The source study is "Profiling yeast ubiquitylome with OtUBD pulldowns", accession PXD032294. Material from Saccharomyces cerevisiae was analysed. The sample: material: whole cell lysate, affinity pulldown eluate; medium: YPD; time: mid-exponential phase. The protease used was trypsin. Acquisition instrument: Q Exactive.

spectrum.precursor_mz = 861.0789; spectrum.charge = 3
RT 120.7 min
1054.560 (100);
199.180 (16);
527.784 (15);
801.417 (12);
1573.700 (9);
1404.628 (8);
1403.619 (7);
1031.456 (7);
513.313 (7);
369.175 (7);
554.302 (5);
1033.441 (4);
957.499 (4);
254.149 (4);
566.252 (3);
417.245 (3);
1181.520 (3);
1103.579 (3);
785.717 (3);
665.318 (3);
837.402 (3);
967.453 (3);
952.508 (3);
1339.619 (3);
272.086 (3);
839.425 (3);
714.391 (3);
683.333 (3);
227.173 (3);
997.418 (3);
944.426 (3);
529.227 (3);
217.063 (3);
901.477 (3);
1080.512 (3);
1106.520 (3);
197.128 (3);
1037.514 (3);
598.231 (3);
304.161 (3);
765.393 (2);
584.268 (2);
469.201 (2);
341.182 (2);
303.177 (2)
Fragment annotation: 303.177 y3 +AGR, 513.313 y5 +PL, 714.391 y7 +SN, 801.417 y8 +S, 957.499 y10 +GV, 1054.560 y11 +P, 527.784 y11++, 839.425 y16++, 1033.441 b10, 272.086 b3-H2O, 529.227 b6-H2O, 254.149 internal PGV, 341.182 internal PGVS
Putative peptide: DSSGSIDKNEFM(+15.99)SIPGVSSNPLAGR [90%]
Modifications: oxidation on M12 | Calculated monoisotopic mass: 2580.2126 Da | Precursor error: +0.9 ppm | Matched intensity: 56% | Bond coverage: 8 of 24 | Protein: Calcineurin subunit B (CNB1, P25296) | Protein's organism: Saccharomyces cerevisiae | Neutral mass: 2580.215 Da | Stretches of unproven order: D1-N9, F11-I14, G16-V17, S19-N20, P21-L22, A23-R25